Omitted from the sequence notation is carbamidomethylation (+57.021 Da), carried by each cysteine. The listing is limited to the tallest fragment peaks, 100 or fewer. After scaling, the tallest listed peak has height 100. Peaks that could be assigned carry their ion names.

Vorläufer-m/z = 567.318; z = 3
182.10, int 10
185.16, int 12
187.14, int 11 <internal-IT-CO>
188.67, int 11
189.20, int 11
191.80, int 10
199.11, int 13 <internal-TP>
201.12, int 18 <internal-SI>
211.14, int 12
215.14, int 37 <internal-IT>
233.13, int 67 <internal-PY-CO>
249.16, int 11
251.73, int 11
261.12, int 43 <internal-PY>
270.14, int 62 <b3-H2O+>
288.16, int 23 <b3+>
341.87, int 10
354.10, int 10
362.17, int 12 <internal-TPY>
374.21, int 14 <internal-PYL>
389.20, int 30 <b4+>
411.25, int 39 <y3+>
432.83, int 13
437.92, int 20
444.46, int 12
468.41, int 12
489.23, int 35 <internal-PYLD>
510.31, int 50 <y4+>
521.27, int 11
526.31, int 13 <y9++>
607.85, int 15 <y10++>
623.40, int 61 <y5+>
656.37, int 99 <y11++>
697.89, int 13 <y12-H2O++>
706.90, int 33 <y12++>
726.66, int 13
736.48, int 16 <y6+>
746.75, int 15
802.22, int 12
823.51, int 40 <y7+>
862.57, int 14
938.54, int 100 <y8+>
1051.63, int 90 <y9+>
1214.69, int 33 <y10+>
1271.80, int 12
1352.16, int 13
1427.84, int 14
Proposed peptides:
- SSITPYLDSILVHVR [near certain]
Monoisotopic mass: 1698.9305 Da
Explained intensity: 78%
Source protein: Serine/threonine-protein kinase TOR (CTHT_0046380, G0S9M0)
Position in protein: 342-356
Organism: Chaetomium thermophilum
Order not shown by the fragments: S1-I3, H13-R15

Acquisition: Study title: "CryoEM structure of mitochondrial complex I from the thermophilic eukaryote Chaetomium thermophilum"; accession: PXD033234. The material is from Thermochaetoides thermophila. For digestion, trypsin was used. Instrument = Orbitrap Fusion Lumos; fragmentation = HCD.